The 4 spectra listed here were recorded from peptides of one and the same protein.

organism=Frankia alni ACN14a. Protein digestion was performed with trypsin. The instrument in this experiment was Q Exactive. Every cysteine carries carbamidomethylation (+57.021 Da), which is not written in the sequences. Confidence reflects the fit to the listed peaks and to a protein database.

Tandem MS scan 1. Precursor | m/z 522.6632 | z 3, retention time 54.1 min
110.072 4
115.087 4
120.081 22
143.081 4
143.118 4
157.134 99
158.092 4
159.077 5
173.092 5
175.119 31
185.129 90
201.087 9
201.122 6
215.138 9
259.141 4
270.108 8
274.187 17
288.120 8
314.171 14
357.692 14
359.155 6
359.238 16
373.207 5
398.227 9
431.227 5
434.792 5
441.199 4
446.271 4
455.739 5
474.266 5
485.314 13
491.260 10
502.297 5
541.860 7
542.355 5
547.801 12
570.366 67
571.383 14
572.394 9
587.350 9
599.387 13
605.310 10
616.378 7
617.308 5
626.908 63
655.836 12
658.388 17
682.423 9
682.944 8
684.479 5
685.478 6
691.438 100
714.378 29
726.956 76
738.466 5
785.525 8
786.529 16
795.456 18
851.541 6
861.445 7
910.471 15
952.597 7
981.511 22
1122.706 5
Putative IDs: {"LAELGLTLRPLLTR": "confident, 99%"}
Fragment ions: y1 +R (175.12); y5 (599.39); y7^2 +LR (434.79); y8^2 +T (485.31); y9^2 +L (541.86); y10^2 +G (570.37); y11^2 +L (626.91); y12^2 +E (691.44); y13^2 +A (726.96); b2 +LA (185.13); b3 +E (314.17); y1-NH3 (158.09); y2-NH3 (259.14); y6-NH3 (738.47); y7-NH3 (851.54); y8-NH3 (952.60); y10-NH3 (1122.71); y12-H2O^2 (682.42); a2 (157.13); int. AE-CO (173.09); int. AE (201.09); int. LT (215.14)

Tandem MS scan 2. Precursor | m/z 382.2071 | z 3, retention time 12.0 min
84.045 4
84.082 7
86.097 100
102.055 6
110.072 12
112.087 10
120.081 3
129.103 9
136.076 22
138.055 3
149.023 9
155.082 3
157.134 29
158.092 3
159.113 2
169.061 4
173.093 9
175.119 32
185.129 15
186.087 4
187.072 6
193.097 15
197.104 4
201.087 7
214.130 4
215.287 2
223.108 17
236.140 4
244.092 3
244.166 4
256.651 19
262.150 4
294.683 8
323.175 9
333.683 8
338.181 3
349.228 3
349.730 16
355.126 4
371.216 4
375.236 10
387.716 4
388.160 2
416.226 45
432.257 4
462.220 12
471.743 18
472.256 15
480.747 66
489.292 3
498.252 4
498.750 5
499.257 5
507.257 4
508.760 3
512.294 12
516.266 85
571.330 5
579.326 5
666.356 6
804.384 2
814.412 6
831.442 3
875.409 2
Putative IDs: {"IAEGGEVTGRR": "confident, 99%"}
Fragment ions: y1 +R (175.12); y4 +TGR (489.29); y5^2 +V (294.68); y7^2 +GE (387.72); y8 +G (831.44); y8^2 (416.23); y9^2 +E (480.75); y10^2 +A (516.27); b2 +IA (185.13); y1-NH3 (158.09); y3-NH3 (371.22); y5-NH3 (571.33); y8-NH3 (814.41); y9-H2O^2 (471.74); y10-H2O^2 (507.26); a2 (157.13); int. EG-H2O (169.06); int. AE-CO (173.09); int. EG (187.07); int. AE (201.09); int. GR (214.13); int. EGG (244.09); imm(E-H2O) (84.05); imm(L/I) (86.10); imm(E) (102.06); imm(R-NH3) (112.09)

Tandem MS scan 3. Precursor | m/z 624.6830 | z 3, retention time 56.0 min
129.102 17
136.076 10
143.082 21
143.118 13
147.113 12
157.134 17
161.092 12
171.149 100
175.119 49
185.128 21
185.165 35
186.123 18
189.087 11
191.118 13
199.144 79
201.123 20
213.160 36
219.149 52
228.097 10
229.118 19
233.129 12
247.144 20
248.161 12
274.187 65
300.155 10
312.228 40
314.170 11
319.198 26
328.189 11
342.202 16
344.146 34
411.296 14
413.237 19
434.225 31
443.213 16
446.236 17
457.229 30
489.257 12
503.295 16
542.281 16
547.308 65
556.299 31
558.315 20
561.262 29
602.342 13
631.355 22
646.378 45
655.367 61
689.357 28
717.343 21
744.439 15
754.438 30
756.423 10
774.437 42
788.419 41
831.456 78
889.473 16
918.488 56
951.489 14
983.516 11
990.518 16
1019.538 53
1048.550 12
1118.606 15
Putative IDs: {"VVLVEDVVTSGGAVLDATK": "confident, 99%"}
Fragment ions: y1 +K (147.11); y2 +T (248.16); y3 +A (319.20); y4 +D (434.23); y5 +L (547.31); y6 +V (646.38); y8 +GA (774.44); y9 +G (831.46); y10 +S (918.49); y11 +T (1019.54); y12 +V (1118.61); b2 +VV (199.14); b3 +L (312.23); b4 +V (411.30); b6 +ED (655.37); b7 +V (754.44); y1-H2O (129.10); y8-H2O (756.42); a2 (171.15); int. TS-CO (161.09); int. VL-CO (185.17); int. TS (189.09); int. VT (201.12); int. VL (213.16); int. VE (229.12); int. LDA (300.16); int. DVV (314.17); int. VLD (328.19); int. LVE (342.20); int. VED (344.15); int. VEDV (443.21); int. LVED (457.23)

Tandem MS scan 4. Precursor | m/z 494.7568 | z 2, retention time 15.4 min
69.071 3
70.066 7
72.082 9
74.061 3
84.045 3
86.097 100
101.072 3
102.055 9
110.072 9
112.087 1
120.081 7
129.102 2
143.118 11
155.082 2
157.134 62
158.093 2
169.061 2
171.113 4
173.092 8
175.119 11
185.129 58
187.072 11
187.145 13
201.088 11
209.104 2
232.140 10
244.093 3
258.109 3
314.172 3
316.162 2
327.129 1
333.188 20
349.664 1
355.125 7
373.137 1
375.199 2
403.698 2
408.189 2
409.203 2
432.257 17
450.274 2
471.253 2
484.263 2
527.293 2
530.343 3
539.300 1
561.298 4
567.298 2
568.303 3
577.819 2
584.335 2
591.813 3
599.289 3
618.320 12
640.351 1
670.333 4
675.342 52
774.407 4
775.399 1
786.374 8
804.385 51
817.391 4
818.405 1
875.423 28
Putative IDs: {"IAEGGEVTGR": "confident, 99%"}
Fragment ions: y1 +R (175.12); y2 +G (232.14); y3 +T (333.19); y4 +V (432.26); y5 +E (561.30); y6 +G (618.32); y7 +G (675.34); y8 +E (804.39); y9 +A (875.42); b2 +IA (185.13); b3 +E (314.17); y1-NH3 (158.09); y3-NH3 (316.16); y8-H2O (786.37); a2 (157.13); int. EG-H2O (169.06); int. AE-CO (173.09); int. EG (187.07); int. AE (201.09); int. EGG (244.09); int. AEG (258.11); int. EGGE (373.14); imm(V) (72.08); imm(T) (74.06); imm(E-H2O) (84.05); imm(L/I) (86.10); imm(E) (102.06); imm(R-NH3) (112.09)

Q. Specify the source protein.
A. Orotate phosphoribosyltransferase (pyrE, Q0RRU5).

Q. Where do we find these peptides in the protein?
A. IAEGGEVTGR (100-109), IAEGGEVTGRR (100-110), VVLVEDVVTSGGAVLDATK (111-129), LAELGLTLRPLLTR (155-168).

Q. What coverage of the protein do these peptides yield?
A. Of 177 residues, they cover 44 (25%).